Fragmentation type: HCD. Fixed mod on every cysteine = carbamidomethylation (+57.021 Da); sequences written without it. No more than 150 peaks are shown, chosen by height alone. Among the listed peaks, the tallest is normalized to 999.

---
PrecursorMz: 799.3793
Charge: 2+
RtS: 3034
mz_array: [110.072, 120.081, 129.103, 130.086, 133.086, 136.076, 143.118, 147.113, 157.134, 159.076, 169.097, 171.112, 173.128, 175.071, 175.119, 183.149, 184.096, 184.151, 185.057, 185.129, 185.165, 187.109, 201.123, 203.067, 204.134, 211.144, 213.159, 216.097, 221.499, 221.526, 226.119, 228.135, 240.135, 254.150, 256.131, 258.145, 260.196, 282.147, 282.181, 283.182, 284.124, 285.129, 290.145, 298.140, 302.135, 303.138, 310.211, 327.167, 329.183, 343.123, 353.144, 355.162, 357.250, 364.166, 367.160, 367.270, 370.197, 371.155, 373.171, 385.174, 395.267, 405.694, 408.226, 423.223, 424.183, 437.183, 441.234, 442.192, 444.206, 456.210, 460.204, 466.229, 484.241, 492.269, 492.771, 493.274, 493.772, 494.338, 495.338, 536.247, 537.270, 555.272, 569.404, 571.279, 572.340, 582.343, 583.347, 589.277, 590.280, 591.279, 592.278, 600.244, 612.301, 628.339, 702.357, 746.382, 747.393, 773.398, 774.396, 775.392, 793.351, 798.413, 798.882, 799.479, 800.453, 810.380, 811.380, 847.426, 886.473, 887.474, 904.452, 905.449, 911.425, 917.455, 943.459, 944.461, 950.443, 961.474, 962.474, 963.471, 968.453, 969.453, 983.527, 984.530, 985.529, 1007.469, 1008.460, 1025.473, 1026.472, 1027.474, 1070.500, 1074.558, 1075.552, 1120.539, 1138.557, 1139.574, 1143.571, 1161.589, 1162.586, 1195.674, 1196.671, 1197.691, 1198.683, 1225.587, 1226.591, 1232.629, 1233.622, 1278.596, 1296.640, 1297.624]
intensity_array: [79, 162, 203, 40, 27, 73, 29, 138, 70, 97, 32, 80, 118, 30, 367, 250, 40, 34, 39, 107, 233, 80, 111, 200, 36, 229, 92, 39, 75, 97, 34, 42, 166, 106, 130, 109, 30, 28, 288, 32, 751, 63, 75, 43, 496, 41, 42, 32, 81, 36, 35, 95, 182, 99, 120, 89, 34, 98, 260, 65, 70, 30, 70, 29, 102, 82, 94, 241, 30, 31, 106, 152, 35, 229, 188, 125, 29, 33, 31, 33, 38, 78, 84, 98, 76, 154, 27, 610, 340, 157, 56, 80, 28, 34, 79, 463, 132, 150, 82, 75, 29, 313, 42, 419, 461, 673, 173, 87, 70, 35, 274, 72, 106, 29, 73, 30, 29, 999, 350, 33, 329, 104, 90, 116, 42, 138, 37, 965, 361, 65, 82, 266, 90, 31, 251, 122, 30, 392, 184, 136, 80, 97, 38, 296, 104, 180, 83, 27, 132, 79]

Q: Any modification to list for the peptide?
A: Yes, specifically oxidation on M13.

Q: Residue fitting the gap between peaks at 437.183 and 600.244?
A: Peak-to-peak difference 163.061; matches tyrosine (Y), residue mass 163.063.

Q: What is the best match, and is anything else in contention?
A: {"DSVASLGGTPLYM[Oxidation]DR": "99%"}

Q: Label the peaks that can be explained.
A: {"136.076": "imm. Y", "143.118": "internal VA-CO", "159.076": "internal AS", "169.097": "internal SV-H2O", "171.112": "internal VA", "173.128": "internal SL-CO", "175.071": "a2", "175.119": "y1", "183.149": "internal PL-CO", "184.151": "internal PL-CO 13C", "185.057": "b2-H2O", "187.109": "internal SV", "201.123": "internal SL", "203.067": "b2", "211.144": "internal PL", "216.097": "internal GGT", "228.135": "internal LGG", "240.135": "internal SVA-H2O", "256.131": "internal GTP", "258.145": "internal SVA", "284.124": "b3-H2O", "285.129": "b3-H2O 13C", "290.145": "y2", "302.135": "b3", "303.138": "b3 13C", "329.183": "internal ASLG", "355.162": "b4-H2O", "373.171": "b4", "437.183": "y3", "442.192": "b5-H2O", "460.204": "b5", "536.247": "y4-CH4SO", "555.272": "b6-H2O", "600.244": "y4", "612.301": "b7-H2O", "746.382": "y6-CH4SO", "793.351": "y6-NH3", "810.380": "y6", "811.380": "y6 13C", "847.426": "y7-CH4SO", "904.452": "y8-CH4SO", "905.449": "y8-CH4SO 13C", "911.425": "y7", "950.443": "y8-H2O", "961.474": "y9-CH4SO", "962.474": "y9-CH4SO 13C", "963.471": "y9-CH4SO 13C2", "968.453": "y8", "969.453": "y8 13C", "1007.469": "y9-H2O", "1025.473": "y9", "1026.472": "y9 13C", "1027.474": "y9 13C2", "1074.558": "y10-CH4SO", "1075.552": "y10-CH4SO 13C", "1120.539": "y10-H2O", "1138.557": "y10", "1143.571": "b12-H2O", "1161.589": "b12", "1162.586": "b12 13C", "1225.587": "y11", "1226.591": "y11 13C", "1232.629": "y12-CH4SO", "1233.622": "y12-CH4SO 13C", "1296.640": "y12"}